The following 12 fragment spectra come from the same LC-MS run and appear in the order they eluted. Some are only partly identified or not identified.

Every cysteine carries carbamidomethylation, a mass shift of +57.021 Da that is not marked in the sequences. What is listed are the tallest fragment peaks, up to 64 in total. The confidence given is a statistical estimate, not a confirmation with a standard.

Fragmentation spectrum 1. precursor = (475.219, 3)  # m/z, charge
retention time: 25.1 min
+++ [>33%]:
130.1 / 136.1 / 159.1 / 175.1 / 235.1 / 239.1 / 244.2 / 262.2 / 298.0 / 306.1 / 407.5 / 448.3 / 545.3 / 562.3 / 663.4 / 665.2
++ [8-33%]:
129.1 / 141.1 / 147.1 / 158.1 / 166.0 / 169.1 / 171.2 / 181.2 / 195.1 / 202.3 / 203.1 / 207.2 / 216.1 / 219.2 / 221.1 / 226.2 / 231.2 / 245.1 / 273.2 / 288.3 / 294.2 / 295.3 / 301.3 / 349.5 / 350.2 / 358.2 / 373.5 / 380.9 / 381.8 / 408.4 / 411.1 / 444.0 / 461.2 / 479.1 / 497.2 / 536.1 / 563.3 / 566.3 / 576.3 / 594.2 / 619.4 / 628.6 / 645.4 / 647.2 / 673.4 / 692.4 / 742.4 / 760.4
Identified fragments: y1 = 147.1, y2 = 244.2, y3 = 358.2, y6 = 692.4, b3 = 461.2, b3^2 = 231.2, y1-18 = 129.1, y2-18 = 226.2, b2-18 = 306.1, imm Y = 136.1
Assignment: YCHIGTGNYNPK
Probability correct: 90%
Modified residues: only the fixed ones; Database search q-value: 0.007; From protein: Polyphosphate kinase (ppk, A0QUZ3); Residues the ladder does not order: Y1-H3, I4-T6, G7-Y9

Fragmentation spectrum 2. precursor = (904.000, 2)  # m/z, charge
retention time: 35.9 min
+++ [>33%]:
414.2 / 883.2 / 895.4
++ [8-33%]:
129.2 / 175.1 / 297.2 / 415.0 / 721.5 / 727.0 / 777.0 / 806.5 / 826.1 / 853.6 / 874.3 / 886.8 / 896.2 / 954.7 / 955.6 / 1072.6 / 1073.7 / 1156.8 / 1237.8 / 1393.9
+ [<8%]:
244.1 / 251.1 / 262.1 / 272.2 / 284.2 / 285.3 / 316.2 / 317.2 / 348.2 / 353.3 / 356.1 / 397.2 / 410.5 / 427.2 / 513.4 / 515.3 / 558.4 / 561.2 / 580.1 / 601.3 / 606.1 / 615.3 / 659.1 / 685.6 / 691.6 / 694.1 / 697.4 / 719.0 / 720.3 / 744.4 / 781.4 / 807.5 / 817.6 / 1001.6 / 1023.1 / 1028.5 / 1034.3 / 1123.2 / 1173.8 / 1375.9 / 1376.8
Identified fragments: y1 = 175.1, y6 = 558.4, y10 = 954.7, y13 = 1237.8, y14 = 1393.9, y14^2 = 697.4, y17^2 = 826.1, b4 = 414.2, b8 = 853.6, y3-17 = 316.2, y14-17 = 1376.8, b4-17 = 397.2, b7-17 = 721.5, a1 = 129.2, p-18^2 = 895.4, y10 M+1 = 955.6
Assignment: RAADRPADLALVGPASAR
Probability correct: 90%
Modified residues: none; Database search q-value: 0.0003; From protein: Transcription-repair-coupling factor (mfd, A0R3C5); Residues the ladder does not order: A2-D4, P6-D8, L9-V12, G13-A17

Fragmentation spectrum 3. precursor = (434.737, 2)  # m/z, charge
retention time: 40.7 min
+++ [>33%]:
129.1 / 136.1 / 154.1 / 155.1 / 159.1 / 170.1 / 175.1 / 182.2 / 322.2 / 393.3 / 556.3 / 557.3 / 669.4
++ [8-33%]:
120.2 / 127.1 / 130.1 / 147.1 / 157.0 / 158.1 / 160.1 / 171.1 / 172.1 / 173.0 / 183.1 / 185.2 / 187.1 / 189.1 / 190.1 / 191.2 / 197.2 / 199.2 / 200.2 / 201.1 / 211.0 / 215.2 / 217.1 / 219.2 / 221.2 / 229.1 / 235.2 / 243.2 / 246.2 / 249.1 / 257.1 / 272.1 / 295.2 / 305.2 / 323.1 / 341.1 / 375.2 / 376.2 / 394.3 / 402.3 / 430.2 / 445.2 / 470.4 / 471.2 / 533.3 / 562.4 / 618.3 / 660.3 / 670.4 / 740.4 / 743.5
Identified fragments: y1 = 175.1, y2 = 322.2, y3 = 393.3, y4 = 556.3, y5 = 669.4, y6 = 740.4, b2 = 200.2, y2-17 = 305.2, y3-18 = 375.2, y3-17 = 376.2, b2-18 = 182.2, b3-18 = 295.2, imm F = 120.2, imm Y = 136.1, y4 M+1 = 557.3, y5 M+1 = 670.4
Assignment: QAIYAFR
Probability correct: 99%
Modified residues: none; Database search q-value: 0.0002; From protein: RecBCD enzyme subunit RecB (recB, A0QS29); Residues the ladder does not order: none

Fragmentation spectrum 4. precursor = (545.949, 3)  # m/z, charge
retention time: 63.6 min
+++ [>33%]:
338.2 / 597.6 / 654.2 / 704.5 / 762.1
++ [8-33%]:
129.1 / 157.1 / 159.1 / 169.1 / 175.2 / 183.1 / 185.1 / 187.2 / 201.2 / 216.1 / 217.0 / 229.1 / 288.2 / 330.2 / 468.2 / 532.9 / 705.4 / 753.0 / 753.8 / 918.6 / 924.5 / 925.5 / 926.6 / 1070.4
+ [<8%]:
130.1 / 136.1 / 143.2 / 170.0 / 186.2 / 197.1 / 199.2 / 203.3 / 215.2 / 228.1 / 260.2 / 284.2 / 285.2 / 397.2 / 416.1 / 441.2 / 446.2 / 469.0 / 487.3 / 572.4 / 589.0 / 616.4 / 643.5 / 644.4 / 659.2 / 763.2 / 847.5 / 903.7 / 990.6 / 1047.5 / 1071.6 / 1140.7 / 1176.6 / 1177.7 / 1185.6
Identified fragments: y1 = 175.2, y2 = 338.2, y7^2 = 468.2, y8^2 = 532.9, y9^2 = 597.6, y10^2 = 654.2, y11^2 = 704.5, y12^2 = 762.1, b2 = 229.1, b3 = 330.2, b5 = 572.4, y1-18 = 157.1, y6-17 = 847.5, y8-17 = 1047.5, y9-17 = 1176.6, y12-18^2 = 753.0, a2 = 201.2, imm Y = 136.1
Assignment: LDTLEEALRQEYR
Probability correct: 99%
Modified residues: none; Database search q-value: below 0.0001; From protein: 3-hydroxyisobutyryl-CoA hydrolase (echA9, I7GDU3); Residues the ladder does not order: A7-E11

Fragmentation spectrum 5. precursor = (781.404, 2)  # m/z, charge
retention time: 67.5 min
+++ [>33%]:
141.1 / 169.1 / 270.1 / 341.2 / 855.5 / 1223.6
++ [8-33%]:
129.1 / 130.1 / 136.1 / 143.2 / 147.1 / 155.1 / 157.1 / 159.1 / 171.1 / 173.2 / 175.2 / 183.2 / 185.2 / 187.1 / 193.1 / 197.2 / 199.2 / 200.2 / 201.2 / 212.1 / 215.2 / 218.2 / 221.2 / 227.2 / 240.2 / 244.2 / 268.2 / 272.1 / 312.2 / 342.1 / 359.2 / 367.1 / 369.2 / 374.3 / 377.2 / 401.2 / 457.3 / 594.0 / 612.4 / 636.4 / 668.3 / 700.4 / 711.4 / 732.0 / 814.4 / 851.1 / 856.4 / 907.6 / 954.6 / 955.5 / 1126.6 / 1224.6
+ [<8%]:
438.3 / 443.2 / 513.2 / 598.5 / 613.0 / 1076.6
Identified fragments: y1 = 175.2, y7 = 855.5, y8 = 954.6, y10 = 1126.6, y11 = 1223.6, y11^2 = 612.4, y14^2 = 732.0, b2 = 171.1, b3 = 268.2, y1-18 = 157.1, a2 = 143.2, a3 = 240.2, imm Y = 136.1, y7 M+1 = 856.4, y8 M+1 = 955.5
Assignment: VAPAPGDVPVFSSYR
Probability correct: 99%
Modified residues: none; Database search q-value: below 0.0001; From protein: Phosphotransferase enzyme family protein (MSMEG_2042, A0QU15); Residues the ladder does not order: G6-D7, P9-Y14

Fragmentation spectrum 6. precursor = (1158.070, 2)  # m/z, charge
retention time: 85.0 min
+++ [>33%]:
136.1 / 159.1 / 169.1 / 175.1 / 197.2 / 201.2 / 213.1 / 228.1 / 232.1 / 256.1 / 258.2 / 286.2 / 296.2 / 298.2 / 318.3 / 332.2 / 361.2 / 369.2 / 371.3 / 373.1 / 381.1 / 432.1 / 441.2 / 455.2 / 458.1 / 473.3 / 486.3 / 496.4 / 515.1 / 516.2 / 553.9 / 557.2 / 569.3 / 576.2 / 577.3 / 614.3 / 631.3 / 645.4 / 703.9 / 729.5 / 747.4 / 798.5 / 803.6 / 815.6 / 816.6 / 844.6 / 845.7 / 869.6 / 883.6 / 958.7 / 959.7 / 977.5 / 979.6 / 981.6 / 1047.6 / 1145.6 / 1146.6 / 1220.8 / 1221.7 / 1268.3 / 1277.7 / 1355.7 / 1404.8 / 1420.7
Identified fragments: y1 = 175.1, y3 = 361.2, y9 = 977.5, y11 = 1145.6, y13 = 1355.7, b3 = 332.2, b2-18 = 201.2, y11 M+1 = 1146.6
Assignment: FALM[+15.9949]NGAAPAPLPAASELTDADR
Probability correct: 90%
Modified residues: oxidation on M4; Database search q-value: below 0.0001; From protein: Valine--tRNA ligase (valS, I7G5N8); Residues the ladder does not order: F1-L3, M4-A10, P11-L12, P13-A14, A15-D20, A21-D22

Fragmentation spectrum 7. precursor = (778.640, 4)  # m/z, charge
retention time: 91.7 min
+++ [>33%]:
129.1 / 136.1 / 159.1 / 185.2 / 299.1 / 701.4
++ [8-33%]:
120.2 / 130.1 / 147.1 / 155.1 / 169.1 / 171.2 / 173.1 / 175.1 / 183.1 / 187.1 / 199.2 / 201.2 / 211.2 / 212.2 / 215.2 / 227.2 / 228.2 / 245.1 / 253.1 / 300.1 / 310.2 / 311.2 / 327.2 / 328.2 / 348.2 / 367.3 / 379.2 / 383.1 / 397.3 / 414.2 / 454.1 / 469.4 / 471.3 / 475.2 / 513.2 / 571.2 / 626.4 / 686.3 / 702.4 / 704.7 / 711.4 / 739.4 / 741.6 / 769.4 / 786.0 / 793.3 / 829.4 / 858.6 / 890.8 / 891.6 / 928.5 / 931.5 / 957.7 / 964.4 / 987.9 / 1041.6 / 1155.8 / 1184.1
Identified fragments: y1 = 175.1, y3 = 475.2, y5 = 701.4, y6 = 829.4, y7 = 928.5, y8 = 1041.6, y14^2 = 890.8, b2 = 327.2, b4 = 513.2, a2 = 299.1, imm F = 120.2, imm Y = 136.1, imm W = 159.1
Assignment: YYEGFSNATLWPLYHDLIVKPEYHR
Probability correct: 90%
Modified residues: none; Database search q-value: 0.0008; From protein: Trehalose-6-phosphate synthase (otsA, A0R4M9); Residues the ladder does not order: E3-G4, F5-W11, P12-L17, P21-E22, Y23-H24

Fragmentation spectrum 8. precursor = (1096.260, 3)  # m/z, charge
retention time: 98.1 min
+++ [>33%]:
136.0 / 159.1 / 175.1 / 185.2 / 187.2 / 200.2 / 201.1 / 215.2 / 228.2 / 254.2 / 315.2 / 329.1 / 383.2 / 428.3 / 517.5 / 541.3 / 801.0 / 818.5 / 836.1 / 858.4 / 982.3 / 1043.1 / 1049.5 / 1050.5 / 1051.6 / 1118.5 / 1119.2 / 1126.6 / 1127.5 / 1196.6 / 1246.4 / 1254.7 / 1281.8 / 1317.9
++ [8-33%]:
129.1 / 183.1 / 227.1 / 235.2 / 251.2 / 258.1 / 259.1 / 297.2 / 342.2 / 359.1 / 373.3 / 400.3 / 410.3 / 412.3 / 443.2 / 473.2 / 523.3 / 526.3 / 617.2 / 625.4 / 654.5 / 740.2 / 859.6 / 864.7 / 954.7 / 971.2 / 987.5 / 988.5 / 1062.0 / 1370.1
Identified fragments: y1 = 175.1, y5 = 517.5, y12 = 1126.6, y13 = 1254.7, y17^2 = 836.1, y22^2 = 1118.5, y24^2 = 1196.6, y25^2 = 1246.4, y26^2 = 1281.8, b2 = 200.2, b3 = 315.2, b4 = 428.3, b5 = 541.3, b6 = 654.5, b11^2 = 526.3, y10-18 = 954.7, y22-18^3 = 740.2, b2-17 = 183.1, b3-18 = 297.2, b5-18 = 523.3, y12 M+1 = 1127.5
Assignment: QADIIIAAVGVPHMVTADMVKPGAAVVDVGVSR
Probability correct: 90%
Modified residues: none; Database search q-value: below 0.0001; From protein: Bifunctional protein FolD (folD, A0QSY5); Residues the ladder does not order: Q1-A2, G10-V11, P12-T16, A17-V20, P22-D28, V29-S32

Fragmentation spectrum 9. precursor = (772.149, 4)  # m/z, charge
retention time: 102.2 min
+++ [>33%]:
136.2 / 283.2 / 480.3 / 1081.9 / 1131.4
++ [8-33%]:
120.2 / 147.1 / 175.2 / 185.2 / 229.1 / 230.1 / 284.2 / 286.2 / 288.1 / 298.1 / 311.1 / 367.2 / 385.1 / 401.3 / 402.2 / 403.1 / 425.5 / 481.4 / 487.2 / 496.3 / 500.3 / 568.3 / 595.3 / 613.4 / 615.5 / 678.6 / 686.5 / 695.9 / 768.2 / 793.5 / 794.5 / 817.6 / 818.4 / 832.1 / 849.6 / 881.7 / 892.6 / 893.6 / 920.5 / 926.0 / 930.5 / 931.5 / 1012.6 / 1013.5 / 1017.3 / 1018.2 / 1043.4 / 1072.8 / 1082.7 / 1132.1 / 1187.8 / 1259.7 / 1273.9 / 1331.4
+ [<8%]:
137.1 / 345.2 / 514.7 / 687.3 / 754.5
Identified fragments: y1 = 147.1, y3 = 367.2, y4 = 480.3, y5 = 595.3, y8 = 920.5, y14^2 = 832.1, y15^2 = 881.7, y18^2 = 1017.3, y18^3 = 678.6, y19^2 = 1081.9, y20^2 = 1131.4, y20^3 = 754.5, y21^2 = 1187.8, y23^2 = 1273.9, y23^3 = 849.6, y24^2 = 1331.4, b2 = 311.1, a2 = 283.2, imm F = 120.2, imm Y = 136.2, y4 M+1 = 481.4
Assignment: YFNDGDIVEGTIVKVDRDEVLLDIGYK
Probability correct: 99%
Modified residues: none; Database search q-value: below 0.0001; From protein: Small ribosomal subunit protein bS1 (rpsA, A0QYY6); Residues the ladder does not order: Y1-F2, G5-D6, G10-I12, K14-E19, V20-L22, G25-Y26

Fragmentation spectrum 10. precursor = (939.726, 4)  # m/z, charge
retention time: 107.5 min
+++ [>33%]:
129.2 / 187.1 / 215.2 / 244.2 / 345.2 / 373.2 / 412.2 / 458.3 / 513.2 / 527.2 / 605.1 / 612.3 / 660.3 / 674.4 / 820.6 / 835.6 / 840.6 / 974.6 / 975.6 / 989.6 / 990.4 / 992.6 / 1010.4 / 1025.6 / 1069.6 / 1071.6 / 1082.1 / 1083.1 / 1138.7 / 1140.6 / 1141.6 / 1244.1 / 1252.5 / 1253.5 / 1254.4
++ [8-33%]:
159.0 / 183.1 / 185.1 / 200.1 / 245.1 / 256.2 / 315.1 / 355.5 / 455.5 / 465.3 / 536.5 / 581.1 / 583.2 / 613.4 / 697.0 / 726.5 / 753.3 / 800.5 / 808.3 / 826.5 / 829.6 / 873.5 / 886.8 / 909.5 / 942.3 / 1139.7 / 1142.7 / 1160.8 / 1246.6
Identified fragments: y2 = 244.2, y3 = 345.2, y4 = 458.3, y6 = 660.3, y24^2 = 1252.5, b4 = 465.3, b5 = 612.3, b7 = 826.5, b9 = 1069.6, b10 = 1140.6, a2 = 185.1, imm W = 159.0, b10 M+1 = 1141.6
Assignment: VLHDFITNEALPGTGVDPDSFWSGVDKVVSDLTPK
Probability correct: 90%
Modified residues: none; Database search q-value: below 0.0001; From protein: Malate synthase G (glcB, I7FMS9); Residues the ladder does not order: V1-D4, I6-T7, N8-E9, P12-V29, S30-D31, P34-K35

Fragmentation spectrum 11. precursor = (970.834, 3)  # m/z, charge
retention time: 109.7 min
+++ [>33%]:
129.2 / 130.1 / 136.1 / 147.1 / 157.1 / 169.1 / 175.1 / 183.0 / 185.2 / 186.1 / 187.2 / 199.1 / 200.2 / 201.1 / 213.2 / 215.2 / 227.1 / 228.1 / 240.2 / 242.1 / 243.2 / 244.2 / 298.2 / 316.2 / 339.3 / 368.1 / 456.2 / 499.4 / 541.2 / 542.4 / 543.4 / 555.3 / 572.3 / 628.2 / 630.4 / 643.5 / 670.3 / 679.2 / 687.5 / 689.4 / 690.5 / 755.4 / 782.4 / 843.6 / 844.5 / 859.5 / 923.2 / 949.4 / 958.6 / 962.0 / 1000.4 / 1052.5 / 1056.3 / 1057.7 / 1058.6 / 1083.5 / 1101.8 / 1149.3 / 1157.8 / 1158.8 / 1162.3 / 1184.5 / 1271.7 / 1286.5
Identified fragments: y1 = 175.1, y14^2 = 755.4, b12 = 1286.5, y1-18 = 157.1
Assignment: ENLIDVVAMSVDDEATTAKLIAEHGLR
Probability correct: 55%

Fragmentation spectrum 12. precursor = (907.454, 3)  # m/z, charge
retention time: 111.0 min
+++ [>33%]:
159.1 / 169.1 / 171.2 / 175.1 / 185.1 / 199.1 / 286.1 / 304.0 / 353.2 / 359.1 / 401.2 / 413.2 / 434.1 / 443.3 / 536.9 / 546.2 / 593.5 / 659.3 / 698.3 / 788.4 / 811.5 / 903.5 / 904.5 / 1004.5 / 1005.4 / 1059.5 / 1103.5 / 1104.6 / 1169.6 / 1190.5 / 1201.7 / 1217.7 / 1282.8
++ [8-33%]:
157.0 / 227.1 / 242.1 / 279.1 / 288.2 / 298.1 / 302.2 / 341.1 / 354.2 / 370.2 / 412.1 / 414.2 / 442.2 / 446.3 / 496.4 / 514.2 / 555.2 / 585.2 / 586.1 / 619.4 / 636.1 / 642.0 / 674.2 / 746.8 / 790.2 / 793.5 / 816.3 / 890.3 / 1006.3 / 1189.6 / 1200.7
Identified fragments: y1 = 175.1, y2 = 304.0, y4 = 546.2, y5 = 659.3, y6 = 788.4, y7 = 903.5, y8 = 1004.5, y9 = 1103.5, b4 = 514.2, y1-18 = 157.0, b4-18 = 496.4, a2 = 185.1, imm W = 159.1, y8 M+1 = 1005.4, y9 M+1 = 1104.6
Assignment: LVDWLNSMVYDPALVTDELIEER
Probability correct: 90%
Modified residues: none; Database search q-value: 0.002; Residues the ladder does not order: L1-W4, L5-L14, I20-E21

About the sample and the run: Source organism: Mycolicibacterium smegmatis. Sample details: material: whole cells; medium: Middlebrook 7H9; time: mid-exponential phase (OD600 0.8); genotype: wild type. Enzymatic digestion was performed using trypsin. The instrument in this experiment was Orbitrap Fusion. Fragment tolerance: 0.5 m/z.